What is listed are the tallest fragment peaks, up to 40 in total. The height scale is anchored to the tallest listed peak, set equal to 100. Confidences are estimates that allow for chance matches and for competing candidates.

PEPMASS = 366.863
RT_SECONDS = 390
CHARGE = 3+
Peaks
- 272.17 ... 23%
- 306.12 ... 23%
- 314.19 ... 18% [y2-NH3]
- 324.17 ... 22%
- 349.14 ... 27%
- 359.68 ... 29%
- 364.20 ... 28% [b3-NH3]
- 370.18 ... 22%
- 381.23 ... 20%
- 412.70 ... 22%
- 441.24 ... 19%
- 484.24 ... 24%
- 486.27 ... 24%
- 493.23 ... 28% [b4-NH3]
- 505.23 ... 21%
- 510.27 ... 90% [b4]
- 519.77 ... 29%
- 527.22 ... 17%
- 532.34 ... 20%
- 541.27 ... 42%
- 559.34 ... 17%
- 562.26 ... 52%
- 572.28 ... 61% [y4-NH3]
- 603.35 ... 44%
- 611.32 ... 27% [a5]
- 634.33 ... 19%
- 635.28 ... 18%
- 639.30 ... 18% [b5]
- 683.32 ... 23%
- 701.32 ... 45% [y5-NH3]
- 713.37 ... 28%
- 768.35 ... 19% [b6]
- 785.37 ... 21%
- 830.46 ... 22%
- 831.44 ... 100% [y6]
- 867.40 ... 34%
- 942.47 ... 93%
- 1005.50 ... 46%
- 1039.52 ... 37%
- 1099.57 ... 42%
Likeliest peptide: [Gln->pyro-Glu]-QRLEEERR
Reliability: probable
Formula: C44H75N17O16 | Monoisotopic mass: 1097.5578 Da | Matched intensity: 33% | Protein match: Drebrin-like protein (Dbnl, Q62418) | Measured neutral mass: 1097.567 Da | Residues whose order the peaks leave open: Q1-R2, L3-E4

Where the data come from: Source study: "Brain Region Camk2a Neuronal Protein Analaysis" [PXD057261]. The sample comes from Mus musculus. Sample conditions: extract: BONCAT-labelled protein enrichment (DBCO beads). The protein sample was treated with trypsin for digestion. Acquired on timsTOF Pro.